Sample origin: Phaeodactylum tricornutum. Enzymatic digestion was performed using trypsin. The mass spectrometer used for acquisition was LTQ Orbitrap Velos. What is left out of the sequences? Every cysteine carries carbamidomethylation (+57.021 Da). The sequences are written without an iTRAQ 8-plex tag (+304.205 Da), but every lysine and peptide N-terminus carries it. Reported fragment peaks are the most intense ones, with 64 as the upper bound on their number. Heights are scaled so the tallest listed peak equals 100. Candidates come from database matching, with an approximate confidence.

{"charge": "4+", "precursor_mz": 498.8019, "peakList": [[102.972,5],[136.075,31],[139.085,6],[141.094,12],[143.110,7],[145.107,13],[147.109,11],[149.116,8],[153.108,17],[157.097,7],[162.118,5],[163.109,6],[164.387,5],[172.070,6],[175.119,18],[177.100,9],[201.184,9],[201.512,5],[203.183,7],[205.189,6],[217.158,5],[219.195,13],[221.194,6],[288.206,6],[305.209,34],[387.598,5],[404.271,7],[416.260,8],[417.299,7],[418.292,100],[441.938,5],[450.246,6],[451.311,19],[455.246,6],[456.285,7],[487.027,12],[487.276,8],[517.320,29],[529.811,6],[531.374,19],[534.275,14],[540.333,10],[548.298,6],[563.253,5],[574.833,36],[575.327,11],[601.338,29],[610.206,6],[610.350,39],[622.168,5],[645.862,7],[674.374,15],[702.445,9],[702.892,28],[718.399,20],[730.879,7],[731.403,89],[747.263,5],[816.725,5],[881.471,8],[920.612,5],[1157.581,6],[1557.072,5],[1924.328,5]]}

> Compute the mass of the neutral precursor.
1991.178 Da, i.e. (m/z − 1.00728) × 4.

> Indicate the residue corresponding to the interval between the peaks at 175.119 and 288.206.
Gap 113.087: leucine or isoleucine (L/I), residue mass 113.084.

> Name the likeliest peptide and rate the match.
LLGGGAADKGQQLR
Confidence: 0.99
Could also be: n/a

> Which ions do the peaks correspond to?
- b1, 418.29
- y12++, 731.40
- y8++, 610.35
- y7++, 574.83
- intact tag, 305.21
- y6++, 517.32
- y5, 601.34
- y11++, 702.89
- b2, 531.37
- y1, 175.12
- y10++, 674.37
- b5, 702.45
- y3, 416.26
- y9++, 645.86
- int(GGG), 172.07
- y2, 288.21

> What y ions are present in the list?
y1, y2, y3, y5, y6, y7, y8, y9, y10, y11 and y12.